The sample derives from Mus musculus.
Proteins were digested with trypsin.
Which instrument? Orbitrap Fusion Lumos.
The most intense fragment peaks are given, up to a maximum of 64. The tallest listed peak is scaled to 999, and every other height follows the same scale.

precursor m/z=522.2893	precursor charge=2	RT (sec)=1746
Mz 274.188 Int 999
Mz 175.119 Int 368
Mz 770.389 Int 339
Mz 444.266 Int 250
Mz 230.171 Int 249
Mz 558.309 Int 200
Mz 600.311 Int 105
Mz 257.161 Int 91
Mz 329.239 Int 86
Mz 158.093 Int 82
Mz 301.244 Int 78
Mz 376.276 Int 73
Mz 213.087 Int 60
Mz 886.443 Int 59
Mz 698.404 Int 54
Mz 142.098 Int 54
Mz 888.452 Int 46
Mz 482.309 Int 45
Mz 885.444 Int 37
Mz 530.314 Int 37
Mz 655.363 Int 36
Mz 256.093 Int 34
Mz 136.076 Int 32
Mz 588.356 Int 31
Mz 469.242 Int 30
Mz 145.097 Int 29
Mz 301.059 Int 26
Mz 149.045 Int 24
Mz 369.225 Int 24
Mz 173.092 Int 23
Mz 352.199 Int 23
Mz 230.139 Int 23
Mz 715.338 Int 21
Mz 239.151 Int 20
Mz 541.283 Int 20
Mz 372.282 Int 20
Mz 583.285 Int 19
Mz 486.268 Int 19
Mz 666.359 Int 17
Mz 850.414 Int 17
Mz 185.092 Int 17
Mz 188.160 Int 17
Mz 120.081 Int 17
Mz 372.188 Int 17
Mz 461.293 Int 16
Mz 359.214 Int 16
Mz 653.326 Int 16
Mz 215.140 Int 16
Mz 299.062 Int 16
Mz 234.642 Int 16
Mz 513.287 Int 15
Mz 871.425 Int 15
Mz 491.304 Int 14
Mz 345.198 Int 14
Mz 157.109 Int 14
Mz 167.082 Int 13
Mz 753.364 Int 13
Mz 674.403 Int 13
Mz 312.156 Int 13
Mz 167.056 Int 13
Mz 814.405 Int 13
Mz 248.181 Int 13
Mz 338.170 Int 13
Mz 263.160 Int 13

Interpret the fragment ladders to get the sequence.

Charge 2+ and m/z 522.2893 put the neutral mass of the precursor at 1042.564 Da.

The y series goes from the C-terminus, and its starting value is water plus a proton (19.018):
y1 175.119: +156.101 = R
y2 274.188: +99.069 = V
y4 486.268: +212.080 = possibly D + P (order not shown)
y5 600.311: +114.043 = N
y6 715.338: +115.027 = D
Remaining mass between the last y ion and MH+: 328.23 = V with the terminal +229.16

b series from the N-terminal end, starting value H+ (1.007):
b1 329.239: +328.232 = V with the terminal +229.16
b2 444.266: +115.027 = D
b3 558.309: +114.043 = N
b4 655.363: +97.054 = P
b5 770.389: +115.026 = D
Last b ion to MH+ minus water: 255.17 = possibly R + V (order not shown)

Spectrum assigned to (+229.16)-VDNPDVR (calc. 1042.561 Da).

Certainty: 99%
Annotated peaks:
157.11 → y1-H2O
158.09 → y1-NH3
175.12 → y1
185.09 → int(PD-CO)
213.09 → int(PD)
230.17 → cleaved tag
257.16 → y2-NH3
274.19 → y2
301.24 → a1
312.16 → int(PDV)
329.24 → b1
372.19 → y3-NH3
444.27 → b2
469.24 → y4-NH3
486.27 → y4
513.29 → precursor-H2O++
530.31 → a3
541.28 → b3-NH3
558.31 → b3
583.29 → y5-NH3
600.31 → y5
655.36 → b4
715.34 → y6
753.36 → b5-NH3
770.39 → b5